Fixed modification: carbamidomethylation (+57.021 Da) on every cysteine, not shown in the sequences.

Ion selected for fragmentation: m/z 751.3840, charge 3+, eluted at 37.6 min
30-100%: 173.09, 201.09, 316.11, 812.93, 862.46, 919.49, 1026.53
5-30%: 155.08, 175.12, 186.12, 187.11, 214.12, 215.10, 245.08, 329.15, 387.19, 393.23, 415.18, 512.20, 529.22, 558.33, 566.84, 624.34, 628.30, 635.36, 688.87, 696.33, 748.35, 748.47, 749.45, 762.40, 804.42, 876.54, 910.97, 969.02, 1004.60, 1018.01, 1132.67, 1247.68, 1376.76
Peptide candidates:
1) AEDVNVTFEDQQKINKFAR | 0.99
Modified residues: none; Elemental formula: C98H154N28O33; Theoretical neutral mass: 2251.1233 Da; Precursor error: +3.0 ppm; Bond coverage: 14 of 18; Organism: Homo sapiens; Neutral mass: 2251.130 Da
Annotation: a2 at 173.09, y1 at 175.12, internal VN-CO at 186.12, internal DV-CO at 187.11, b2 at 201.09, internal VN at 214.12, internal DV at 215.10, internal ED at 245.08, b3 at 316.11, internal DVN at 329.15, a4 at 387.19, y3 at 393.23, b4 at 415.18, b5-NH3 at 512.20, b5 at 529.22, y9-NH3²⁺ at 558.33, y9²⁺ at 566.84, y10²⁺ at 624.34, b6 at 628.30, y5 at 635.36, y11²⁺ at 688.87, y12²⁺ at 762.40, y13-NH3²⁺ at 804.42, y13²⁺ at 812.93, y14²⁺ at 862.46, y7 at 876.54, y15-NH3²⁺ at 910.97, y15²⁺ at 919.49, y16²⁺ at 969.02, y8 at 1004.60, y17-NH3²⁺ at 1018.01, y17²⁺ at 1026.53, y9 at 1132.67, y10 at 1247.68

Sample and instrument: The sample comes from Homo sapiens. Fragmented using HCD.